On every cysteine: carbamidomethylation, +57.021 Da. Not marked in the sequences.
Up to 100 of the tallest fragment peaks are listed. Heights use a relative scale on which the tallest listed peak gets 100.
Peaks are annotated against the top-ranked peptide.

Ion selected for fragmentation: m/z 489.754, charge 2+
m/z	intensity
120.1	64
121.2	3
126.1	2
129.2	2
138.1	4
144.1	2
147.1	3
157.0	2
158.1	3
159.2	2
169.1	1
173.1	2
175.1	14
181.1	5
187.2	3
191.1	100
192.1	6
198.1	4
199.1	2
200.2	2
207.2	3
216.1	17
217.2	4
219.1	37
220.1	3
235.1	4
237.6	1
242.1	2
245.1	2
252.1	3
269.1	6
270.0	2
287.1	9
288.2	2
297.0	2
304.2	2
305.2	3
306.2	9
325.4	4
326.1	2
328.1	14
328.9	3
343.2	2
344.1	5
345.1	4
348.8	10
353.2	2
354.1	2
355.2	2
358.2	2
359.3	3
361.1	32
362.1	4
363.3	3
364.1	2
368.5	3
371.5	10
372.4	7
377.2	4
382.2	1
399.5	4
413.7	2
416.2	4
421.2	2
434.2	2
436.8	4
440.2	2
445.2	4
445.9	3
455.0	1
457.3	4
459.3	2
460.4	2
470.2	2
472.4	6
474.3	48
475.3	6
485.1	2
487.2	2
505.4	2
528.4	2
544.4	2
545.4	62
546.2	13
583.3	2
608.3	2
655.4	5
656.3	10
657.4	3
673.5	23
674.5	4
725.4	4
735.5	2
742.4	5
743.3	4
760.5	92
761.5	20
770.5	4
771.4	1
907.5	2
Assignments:
m/z 191.1: a2
m/z 760.5: y7
m/z 120.1: F immonium
m/z 545.4: y5
m/z 474.3: y4
m/z 219.1: b2
m/z 361.1: y3
m/z 673.5: y6
m/z 761.5: y7 isotope
m/z 175.1: y1
m/z 546.2: y5 isotope
m/z 656.3: y6-NH3
m/z 287.1: y2-NH3
m/z 306.2: b3
m/z 475.3: y4 isotope
m/z 655.4: y6-H2O
m/z 742.4: y7-H2O
m/z 362.1: y3 isotope
m/z 674.5: y6 isotope
m/z 457.3: y4-NH3
m/z 416.2: b4-H2O
m/z 158.1: y1-NH3
m/z 487.2: b5-H2O
m/z 434.2: b4
Sequences that fit: {"AFSQALGER": 0.99}
Formula: C42H67N13O14 | Calculated mass: 977.4930 Da | Protein: Chaperone protein HtpG (htpG, A9W1H7) | Taxon: Methylorubrum extorquens | Measured neutral mass: 977.493 Da | Stretches of unproven order: A1-F2, G7-E8

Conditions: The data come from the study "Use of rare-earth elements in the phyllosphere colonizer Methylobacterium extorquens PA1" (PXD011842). Sample from Methylorubrum extorquens PA1. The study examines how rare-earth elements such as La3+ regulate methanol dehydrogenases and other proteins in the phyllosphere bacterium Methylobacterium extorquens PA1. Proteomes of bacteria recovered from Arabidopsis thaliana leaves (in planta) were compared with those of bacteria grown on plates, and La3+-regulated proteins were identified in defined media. Conditions of this sample: strain: PA1; material: bacterial cells. Enzyme used for proteolysis: trypsin. Tandem mass spectra were obtained on Orbitrap Fusion by means of HCD fragmentation. Low-resolution MS/MS; allow 0.5 m/z on fragment masses.